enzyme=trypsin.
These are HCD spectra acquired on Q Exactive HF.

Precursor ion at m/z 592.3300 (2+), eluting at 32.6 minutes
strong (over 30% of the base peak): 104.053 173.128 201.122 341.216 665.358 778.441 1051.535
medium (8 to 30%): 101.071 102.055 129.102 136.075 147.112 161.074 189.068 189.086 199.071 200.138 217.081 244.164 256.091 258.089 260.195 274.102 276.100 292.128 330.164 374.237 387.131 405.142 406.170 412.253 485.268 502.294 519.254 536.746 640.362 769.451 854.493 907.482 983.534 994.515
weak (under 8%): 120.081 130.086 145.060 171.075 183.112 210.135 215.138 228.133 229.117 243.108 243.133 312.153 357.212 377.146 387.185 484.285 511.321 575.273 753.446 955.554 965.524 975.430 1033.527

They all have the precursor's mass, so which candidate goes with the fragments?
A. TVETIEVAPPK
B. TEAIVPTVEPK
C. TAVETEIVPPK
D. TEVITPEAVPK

Selected: A, TVETIEVAPPK.

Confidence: 99%
Fragment matches:
y1: 147.11
y2: 244.16
y3: 341.22
y4: 412.25
y5: 511.32
y6: 640.36
y7: 753.45
y8: 854.49
y9: 983.53
b2: 201.12
b3: 330.16
y1-H2O: 129.10
y1-NH3: 130.09
y9-H2O: 965.52
b2-H2O: 183.11
b3-H2O: 312.15
a2: 173.13
imm(E): 102.06